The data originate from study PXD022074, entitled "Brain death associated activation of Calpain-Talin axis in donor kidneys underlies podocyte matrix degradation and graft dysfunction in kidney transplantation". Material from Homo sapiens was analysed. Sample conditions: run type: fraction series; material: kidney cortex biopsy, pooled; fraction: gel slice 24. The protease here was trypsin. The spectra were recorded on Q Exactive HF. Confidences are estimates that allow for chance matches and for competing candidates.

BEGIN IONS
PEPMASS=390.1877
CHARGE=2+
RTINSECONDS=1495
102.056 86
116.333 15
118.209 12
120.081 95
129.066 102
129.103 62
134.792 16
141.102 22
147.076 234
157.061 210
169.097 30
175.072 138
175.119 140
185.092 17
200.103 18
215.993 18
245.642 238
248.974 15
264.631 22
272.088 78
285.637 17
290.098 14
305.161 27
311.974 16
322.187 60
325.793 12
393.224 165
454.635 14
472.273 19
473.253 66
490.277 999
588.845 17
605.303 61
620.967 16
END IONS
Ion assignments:
m/z 120.081: immonium F
m/z 141.102: int. PA-CO
m/z 147.076: a2
m/z 157.061: b2-H2O
m/z 169.097: int. PA
m/z 175.072: b2
m/z 175.119: y1
m/z 245.642: y4 2+
m/z 272.088: b3-H2O
m/z 290.098: b3
m/z 305.161: y2-NH3
m/z 322.187: y2
m/z 393.224: y3
m/z 473.253: y4-NH3
m/z 490.277: y4
m/z 605.303: y5
Plausible peptides: {"SSDPAFR": "99%"}
Modifications: none
Monoisotopic mass: 778.3610 Da
Matched intensity: 84%
Bond coverage: 5 of 6
Source protein: Desmocollin-1 (DSC1, Q08554)
Residues: 64-70
Organism: Homo sapiens
Residues whose order the peaks leave open: none